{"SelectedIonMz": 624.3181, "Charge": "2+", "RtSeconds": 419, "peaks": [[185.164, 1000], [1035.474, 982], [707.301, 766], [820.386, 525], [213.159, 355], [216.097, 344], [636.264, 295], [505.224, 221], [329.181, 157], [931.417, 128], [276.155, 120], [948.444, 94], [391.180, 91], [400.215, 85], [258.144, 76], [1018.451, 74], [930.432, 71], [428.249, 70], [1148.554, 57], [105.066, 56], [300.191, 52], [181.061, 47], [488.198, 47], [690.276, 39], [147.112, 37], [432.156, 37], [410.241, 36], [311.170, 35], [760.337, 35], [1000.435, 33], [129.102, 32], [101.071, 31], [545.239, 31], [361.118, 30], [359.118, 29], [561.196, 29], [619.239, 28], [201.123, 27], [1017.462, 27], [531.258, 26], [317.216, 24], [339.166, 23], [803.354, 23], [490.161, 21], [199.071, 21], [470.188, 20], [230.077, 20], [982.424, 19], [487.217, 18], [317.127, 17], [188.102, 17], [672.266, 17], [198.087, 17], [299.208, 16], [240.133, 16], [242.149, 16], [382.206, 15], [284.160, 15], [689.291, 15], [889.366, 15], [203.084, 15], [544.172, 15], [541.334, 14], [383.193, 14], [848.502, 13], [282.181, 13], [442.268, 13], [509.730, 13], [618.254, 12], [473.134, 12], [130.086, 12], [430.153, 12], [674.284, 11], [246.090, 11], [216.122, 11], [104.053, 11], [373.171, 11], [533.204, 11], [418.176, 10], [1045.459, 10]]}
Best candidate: VISQIAMNDEK (almost certain, 99%)
Modifications: none | Theoretical neutral mass: 1246.6227 Da | Precursor mass error: -0.9 ppm | Intensity explained: 92% | Backbone bonds with an ion: 10 of 10 | Observed mass: 1246.622 Da | Order not fixed by the main ion series: none
Ions assigned: 101.071 = immonium Q; 104.053 = immonium M; 129.102 = y1-H2O; 130.086 = y1-NH3; 147.112 = y1; 185.164 = a2; 188.102 = int(SQ-CO); 198.087 = int(SQ-H2O); 201.123 = int(IS); 203.084 = int(AM); 213.159 = b2; 216.097 = int(SQ); 230.077 = int(ND); 242.149 = int(QI); 246.090 = int(MN); 258.144 = y2-H2O; 276.155 = y2; 282.181 = b3-H2O; 300.191 = b3; 311.170 = int(ISQ-H2O); 317.127 = int(AMN); 329.181 = int(ISQ); 359.118 = int(NDE); 361.118 = int(MND); 373.171 = y3-H2O; 391.180 = y3; 400.215 = int(SQIA); 410.241 = b4-H2O; 428.249 = b4; 432.156 = int(AMND); 442.268 = int(ISQI); 487.217 = y4-H2O; 488.198 = y4-NH3; 490.161 = int(MNDE); 505.224 = y4; 509.730 = y9-NH3++; 541.334 = b5; 618.254 = y5-H2O; 619.239 = y5-NH3; 636.264 = y5; 689.291 = y6-H2O; 690.276 = y6-NH3; 707.301 = y6; 803.354 = y7-NH3; 820.386 = y7; 930.432 = y8-H2O; 931.417 = y8-NH3; 948.444 = y8; 1017.462 = y9-H2O; 1018.451 = y9-NH3; 1035.474 = y9; 1148.554 = y10

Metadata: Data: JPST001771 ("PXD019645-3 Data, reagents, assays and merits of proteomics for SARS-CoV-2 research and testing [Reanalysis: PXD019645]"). The sample: material: cells. Digestion: trypsin. These spectra were measured on Orbitrap Fusion Lumos.